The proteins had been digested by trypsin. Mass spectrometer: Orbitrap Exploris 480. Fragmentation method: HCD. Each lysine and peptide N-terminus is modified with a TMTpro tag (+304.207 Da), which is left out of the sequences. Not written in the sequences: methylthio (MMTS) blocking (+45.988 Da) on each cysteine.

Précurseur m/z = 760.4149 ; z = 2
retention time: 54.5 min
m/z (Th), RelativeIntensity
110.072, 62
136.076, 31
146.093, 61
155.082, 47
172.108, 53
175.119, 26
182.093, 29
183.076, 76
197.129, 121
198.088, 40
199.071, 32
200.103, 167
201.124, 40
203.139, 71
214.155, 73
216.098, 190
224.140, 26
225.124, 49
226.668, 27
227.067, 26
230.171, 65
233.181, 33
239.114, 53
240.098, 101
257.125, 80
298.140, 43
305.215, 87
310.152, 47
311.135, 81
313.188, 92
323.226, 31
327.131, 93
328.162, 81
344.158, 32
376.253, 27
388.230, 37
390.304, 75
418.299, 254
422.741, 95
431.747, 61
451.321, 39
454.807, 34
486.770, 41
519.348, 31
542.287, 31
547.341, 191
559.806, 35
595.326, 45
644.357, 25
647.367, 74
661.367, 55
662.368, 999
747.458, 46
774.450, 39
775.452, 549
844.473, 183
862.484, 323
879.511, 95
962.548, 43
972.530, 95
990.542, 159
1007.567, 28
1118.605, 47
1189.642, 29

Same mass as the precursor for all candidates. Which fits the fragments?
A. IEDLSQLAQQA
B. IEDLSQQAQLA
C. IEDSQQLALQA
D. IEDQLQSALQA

B, that is, IEDLSQQAQLA. b and y ions with a match: 6 for A, 9 for B, 5 for C and 5 for D.

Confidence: 99%
Peak assignments: internal QA-28 172.108; internal SQ-18 198.088; internal QA 200.103; internal LS 201.124; y2 203.139; internal SQ 216.098; internal QQ 257.125; whole tag 305.215; y3-18 313.188; internal QQA 328.162; internal SQQ 344.158; a1 390.304; b1 418.299; a2 519.348; b2 547.341; b3-18 644.357; b3 662.368; a4 747.458; b4 775.452; b5-18 844.473; b5 862.484; a6 962.548; b6-18 972.530; b6 990.542; b7 1118.605; b8 1189.642